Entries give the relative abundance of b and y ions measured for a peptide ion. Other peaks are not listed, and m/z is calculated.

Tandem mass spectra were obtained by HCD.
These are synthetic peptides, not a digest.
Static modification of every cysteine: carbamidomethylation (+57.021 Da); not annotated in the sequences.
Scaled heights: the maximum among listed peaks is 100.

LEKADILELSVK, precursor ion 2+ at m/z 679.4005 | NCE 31
147.113 18 y1
243.134 23 b2
246.181 9 y2
333.213 18 y3
371.229 5 b3
442.266 19 b4
446.297 17 y4
456.755 2 b8++
557.293 12 b5
558.337 100 y10++
575.340 14 y5
622.858 19 y11++
670.377 15 b6
688.424 25 y6
783.461 8 b7
801.508 17 y7
912.504 7 b8
916.535 45 y8
987.572 77 y9
1025.588 2 b9
1112.620 4 b10
1115.667 29 y10
1244.710 4 y11

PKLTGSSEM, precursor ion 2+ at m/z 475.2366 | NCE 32
150.058 100 y1
226.155 32 b2
279.101 5 y2
292.674 1 b6++
336.190 4 b7++
339.239 15 b3
366.133 3 y3
400.711 10 b8++
440.287 9 b4
497.308 6 b5
510.186 1 y5
584.340 15 b6
611.234 2 y6
671.372 22 b7
724.318 1 y7
800.415 30 b8
852.413 6 y8

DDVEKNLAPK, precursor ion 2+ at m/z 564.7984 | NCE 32
147.113 12 y1
231.061 20 b2
244.166 100 y2
315.203 13 y3
330.130 14 b3
335.716 1 y6++
351.159 1 b6++
400.237 4 y7++
407.701 1 b7++
428.287 4 y4
443.219 1 b8++
449.771 27 y8++
459.172 6 b4
507.285 15 y9++
542.330 12 y5
587.267 3 b5
670.425 22 y6
701.310 9 b6
799.467 31 y7
814.394 10 b7
885.431 19 b8
898.536 7 y8
982.484 1 b9